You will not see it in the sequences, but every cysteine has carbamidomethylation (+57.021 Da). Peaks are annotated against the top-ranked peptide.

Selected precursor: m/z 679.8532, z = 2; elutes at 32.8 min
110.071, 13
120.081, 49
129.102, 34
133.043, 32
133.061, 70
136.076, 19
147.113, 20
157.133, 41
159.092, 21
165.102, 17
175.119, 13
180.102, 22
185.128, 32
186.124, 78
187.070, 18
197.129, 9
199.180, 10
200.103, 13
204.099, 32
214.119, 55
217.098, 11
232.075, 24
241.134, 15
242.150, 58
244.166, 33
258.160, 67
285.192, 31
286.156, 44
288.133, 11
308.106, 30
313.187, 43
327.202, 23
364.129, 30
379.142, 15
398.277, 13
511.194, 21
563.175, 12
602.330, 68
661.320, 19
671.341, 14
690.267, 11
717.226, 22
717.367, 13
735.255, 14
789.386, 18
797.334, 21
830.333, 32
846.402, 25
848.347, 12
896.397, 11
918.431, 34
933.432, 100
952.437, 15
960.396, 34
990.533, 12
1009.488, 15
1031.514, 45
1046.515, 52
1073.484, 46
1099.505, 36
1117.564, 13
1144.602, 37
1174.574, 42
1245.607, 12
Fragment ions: 147.11 -> y1 +K, 244.17 -> y2 +P, 602.33 -> y5 +PNF, 846.40 -> y7 +ED, 933.43 -> y8 +S, 1046.52 -> y9 +L, 1174.57 -> y11 +GA, 1245.61 -> y12 +A, 185.13 -> b2 +LA, 242.15 -> b3 +G, 313.19 -> b4 +A, 129.10 -> y1-H2O, 157.13 -> a2, 285.19 -> a4, 671.34 -> precursor-NH3²⁺, 200.10 -> AGA internal, 120.08 -> immonium F
Best candidate: LAGALSEDPNFPK (prob. 99%)
Modifications: none
Formula: C61H95N15O20
Mass error: +3.0 ppm
Share of listed intensity explained: 36%
Bonds covered: 9 of 12
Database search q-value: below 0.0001
Precursor neutral mass: 1357.692 Da
Order not shown by the fragments: E7-D8, P9-F11

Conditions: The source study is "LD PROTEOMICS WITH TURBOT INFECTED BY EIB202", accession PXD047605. Biological source: Scophthalmus maximus. Recorded for this sample: material: liver lipid droplets; time: 48 hours post-injection; treatment: PBS injection (control). Protease: trypsin. MS2 spectra: HCD, acquired on Q Exactive HF.